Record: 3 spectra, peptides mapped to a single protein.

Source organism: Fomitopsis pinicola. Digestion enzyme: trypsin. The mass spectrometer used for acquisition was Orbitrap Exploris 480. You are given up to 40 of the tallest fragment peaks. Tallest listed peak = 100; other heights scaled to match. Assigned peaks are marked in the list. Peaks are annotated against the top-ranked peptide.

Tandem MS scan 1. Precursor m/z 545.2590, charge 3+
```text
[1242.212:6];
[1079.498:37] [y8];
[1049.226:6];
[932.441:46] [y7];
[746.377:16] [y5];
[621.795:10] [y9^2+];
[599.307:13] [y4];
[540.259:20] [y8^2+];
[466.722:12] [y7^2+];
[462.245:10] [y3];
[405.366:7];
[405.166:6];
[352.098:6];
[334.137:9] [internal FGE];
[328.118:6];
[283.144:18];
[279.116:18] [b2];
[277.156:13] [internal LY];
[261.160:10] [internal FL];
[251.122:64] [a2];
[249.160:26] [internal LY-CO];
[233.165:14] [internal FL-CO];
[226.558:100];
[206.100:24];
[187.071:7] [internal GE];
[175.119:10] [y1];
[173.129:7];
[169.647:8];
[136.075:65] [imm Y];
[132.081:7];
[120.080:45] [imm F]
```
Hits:
#1 MFLYFGEFHTWR (0.99)

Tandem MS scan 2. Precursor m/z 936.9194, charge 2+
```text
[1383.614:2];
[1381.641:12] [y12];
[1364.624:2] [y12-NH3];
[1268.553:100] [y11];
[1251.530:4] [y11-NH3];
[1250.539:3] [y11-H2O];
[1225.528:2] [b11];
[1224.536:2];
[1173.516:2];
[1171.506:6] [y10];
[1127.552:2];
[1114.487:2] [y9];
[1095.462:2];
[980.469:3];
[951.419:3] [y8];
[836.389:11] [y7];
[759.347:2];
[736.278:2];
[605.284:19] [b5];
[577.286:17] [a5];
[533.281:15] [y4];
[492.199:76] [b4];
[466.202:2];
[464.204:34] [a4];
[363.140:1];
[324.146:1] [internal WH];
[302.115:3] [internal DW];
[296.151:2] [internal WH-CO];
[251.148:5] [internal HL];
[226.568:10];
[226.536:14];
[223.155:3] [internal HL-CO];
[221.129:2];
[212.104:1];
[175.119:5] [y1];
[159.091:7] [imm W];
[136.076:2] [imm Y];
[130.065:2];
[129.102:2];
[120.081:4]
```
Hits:
#1 [-17.0265]-QGWHLPGYDTSDWTAR (0.99)

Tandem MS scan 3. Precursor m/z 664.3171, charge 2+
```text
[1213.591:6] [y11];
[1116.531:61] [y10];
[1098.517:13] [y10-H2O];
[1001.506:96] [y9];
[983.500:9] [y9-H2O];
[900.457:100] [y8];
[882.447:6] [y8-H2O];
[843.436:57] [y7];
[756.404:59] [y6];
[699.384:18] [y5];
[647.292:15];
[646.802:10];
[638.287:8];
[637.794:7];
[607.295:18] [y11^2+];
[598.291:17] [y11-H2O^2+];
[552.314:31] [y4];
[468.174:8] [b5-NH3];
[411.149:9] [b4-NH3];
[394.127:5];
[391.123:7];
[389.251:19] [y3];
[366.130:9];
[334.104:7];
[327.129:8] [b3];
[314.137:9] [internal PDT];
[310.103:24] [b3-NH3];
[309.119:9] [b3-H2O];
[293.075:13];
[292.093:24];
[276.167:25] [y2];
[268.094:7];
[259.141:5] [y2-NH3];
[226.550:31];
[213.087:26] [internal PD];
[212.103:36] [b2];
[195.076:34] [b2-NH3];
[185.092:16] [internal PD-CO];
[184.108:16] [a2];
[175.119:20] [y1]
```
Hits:
#1 NPDTGSGFYITR (0.99)

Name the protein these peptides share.
beta-galactosidase (FOMPIDRAFT_1152995, S8EYH2, Fomitopsis schrenkii).

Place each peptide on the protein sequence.
MFLYFGEFHTWR (75-86), NPDTGSGFYITR (431-442), QGWHLPGYDTSDWTAR (874-889).

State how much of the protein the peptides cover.
The coverage comes to 40 of 1015 residues, or 4%.